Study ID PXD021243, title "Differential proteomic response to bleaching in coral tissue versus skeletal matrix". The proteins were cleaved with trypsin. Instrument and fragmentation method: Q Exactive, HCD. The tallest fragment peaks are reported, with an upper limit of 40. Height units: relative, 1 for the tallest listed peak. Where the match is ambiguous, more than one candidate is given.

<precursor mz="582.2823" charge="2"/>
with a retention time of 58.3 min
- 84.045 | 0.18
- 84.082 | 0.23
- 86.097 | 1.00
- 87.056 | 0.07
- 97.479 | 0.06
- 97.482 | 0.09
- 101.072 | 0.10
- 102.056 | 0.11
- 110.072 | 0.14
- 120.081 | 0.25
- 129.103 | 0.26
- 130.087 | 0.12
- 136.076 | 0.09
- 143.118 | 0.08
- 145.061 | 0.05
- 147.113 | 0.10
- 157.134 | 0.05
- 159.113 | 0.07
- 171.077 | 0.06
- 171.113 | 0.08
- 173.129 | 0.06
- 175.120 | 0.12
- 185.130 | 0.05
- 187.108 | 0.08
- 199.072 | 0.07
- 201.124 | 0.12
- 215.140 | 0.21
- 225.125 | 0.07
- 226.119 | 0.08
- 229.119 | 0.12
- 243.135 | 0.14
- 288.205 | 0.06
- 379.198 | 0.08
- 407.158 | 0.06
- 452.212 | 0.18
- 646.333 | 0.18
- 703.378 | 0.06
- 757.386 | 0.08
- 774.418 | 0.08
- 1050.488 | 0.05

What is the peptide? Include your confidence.
1. LEQM[Oxidation]GDWLR [99%]

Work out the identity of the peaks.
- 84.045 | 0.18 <imm(E-H2O)>
- 84.082 | 0.23 <?>
- 86.097 | 1.00 <imm(L/I)>
- 87.056 | 0.07 <?>
- 97.479 | 0.06 <?>
- 97.482 | 0.09 <?>
- 101.072 | 0.10 <imm(Q)>
- 102.056 | 0.11 <imm(E)>
- 110.072 | 0.14 <?>
- 120.081 | 0.25 <?>
- 129.103 | 0.26 <?>
- 130.087 | 0.12 <?>
- 136.076 | 0.09 <?>
- 143.118 | 0.08 <?>
- 145.061 | 0.05 <?>
- 147.113 | 0.10 <?>
- 157.134 | 0.05 <?>
- 159.113 | 0.07 <?>
- 171.077 | 0.06 <?>
- 171.113 | 0.08 <?>
- 173.129 | 0.06 <?>
- 175.120 | 0.12 <y1>
- 185.130 | 0.05 <?>
- 187.108 | 0.08 <?>
- 199.072 | 0.07 <?>
- 201.124 | 0.12 <?>
- 215.140 | 0.21 <a2>
- 225.125 | 0.07 <b2-H2O>
- 226.119 | 0.08 <?>
- 229.119 | 0.12 <?>
- 243.135 | 0.14 <b2>
- 288.205 | 0.06 <y2>
- 379.198 | 0.08 <?>
- 407.158 | 0.06 <?>
- 452.212 | 0.18 <y7-H2O++>
- 646.333 | 0.18 <y5>
- 703.378 | 0.06 <?>
- 757.386 | 0.08 <?>
- 774.418 | 0.08 <?>
- 1050.488 | 0.05 <?>

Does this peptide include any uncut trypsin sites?
The peptide contains none.

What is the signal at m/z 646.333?
The m/z 646.333 peak is y5, meaning the last 5 residues (GDWLR), charge 1+.

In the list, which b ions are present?
b2.